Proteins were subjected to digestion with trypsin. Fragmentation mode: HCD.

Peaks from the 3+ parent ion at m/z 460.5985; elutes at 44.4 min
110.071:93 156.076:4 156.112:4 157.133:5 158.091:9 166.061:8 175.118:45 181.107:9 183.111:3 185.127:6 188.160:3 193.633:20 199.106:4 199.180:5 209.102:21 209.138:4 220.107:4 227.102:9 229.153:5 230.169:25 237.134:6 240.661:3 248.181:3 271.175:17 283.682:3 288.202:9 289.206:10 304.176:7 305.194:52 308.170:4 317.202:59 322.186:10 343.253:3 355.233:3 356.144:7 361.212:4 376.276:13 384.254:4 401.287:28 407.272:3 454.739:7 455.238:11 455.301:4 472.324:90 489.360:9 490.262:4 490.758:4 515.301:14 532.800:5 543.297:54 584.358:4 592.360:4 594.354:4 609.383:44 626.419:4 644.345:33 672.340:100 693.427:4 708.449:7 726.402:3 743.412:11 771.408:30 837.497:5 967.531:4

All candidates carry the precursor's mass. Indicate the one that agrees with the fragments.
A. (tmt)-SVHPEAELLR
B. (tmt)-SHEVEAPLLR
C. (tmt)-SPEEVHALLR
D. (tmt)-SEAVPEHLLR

C. How many b and y ions does each candidate match? 5 for A, 5 for B, 13 for C and 5 for D.

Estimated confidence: 99%
Identified fragments: 110.071 is immonium H, 157.133 is internal AL-CO, 158.091 is y1-NH3, 175.118 is y1, 181.107 is internal HA-CO, 185.127 is internal AL, 199.106 is internal PE-CO, 209.102 is internal HA, 209.138 is internal VH-CO, 227.102 is internal PE, 230.169 is whole tag, 237.134 is internal VH, 271.175 is y2-NH3, 288.202 is y2, 289.206 is a1, 305.194 is y5^2+, 308.170 is internal VHA, 317.202 is b1, 322.186 is internal HAL, 356.144 is internal PEE, 401.287 is y3, 454.739 is b6^2+, 455.301 is y4-NH3, 472.324 is y4, 515.301 is a3, 543.297 is b3, 592.360 is y5-NH3, 609.383 is y5, 644.345 is a4, 672.340 is b4, 708.449 is y6, 743.412 is a5, 771.408 is b5, 837.497 is y7